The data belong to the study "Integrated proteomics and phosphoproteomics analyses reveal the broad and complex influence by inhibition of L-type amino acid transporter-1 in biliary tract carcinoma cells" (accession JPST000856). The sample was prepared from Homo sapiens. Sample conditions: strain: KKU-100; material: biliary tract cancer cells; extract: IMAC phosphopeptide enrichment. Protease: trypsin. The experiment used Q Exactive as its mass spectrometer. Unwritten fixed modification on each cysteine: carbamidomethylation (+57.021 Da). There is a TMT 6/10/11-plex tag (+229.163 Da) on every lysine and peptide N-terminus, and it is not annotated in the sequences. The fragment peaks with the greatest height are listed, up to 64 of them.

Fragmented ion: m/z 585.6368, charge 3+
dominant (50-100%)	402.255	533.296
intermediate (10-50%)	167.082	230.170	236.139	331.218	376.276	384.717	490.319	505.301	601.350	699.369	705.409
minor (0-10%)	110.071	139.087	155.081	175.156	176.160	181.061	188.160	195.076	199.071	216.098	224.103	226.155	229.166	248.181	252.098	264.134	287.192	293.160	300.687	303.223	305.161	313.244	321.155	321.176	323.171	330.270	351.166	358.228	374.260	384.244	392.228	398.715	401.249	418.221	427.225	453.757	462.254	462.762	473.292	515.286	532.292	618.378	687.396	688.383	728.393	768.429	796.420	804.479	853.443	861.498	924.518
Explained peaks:
376.276	y1 +K
490.319	y2 +N
618.378	y3 +Q
705.409	y4 +S
804.479	y5 +V
861.498	y6 +G
331.218	b1 +T
402.255	b2 +A
533.296	b3 +M
473.292	y2-17
601.350	y3-17
687.396	y4-18
688.383	y4-17
384.244	b2-18
515.286	b3-18
699.369	b5-98
796.420	b6-98
853.443	b7-98
303.223	a1
374.260	a2
505.301	a3
155.081	int(PG)
216.098	int(SQ)
230.170	intact tag
Possible peptides: {"TAMPS[+79.9663]PGVSQNK": "99%"}
Elemental formula: C66[13C]8H126N17[15N]2O25PS | Precursor mass error: +2.6 ppm | Bonds covered: 9 of 11 | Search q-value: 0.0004 | From protein: B-cell CLL/lymphoma 9-like protein (BCL9L, Q86UU0) | Residues: 1013-1024 | Organism: Homo sapiens | Measured neutral mass: 1753.889 Da | Order not fixed by the main ion series: P4-P6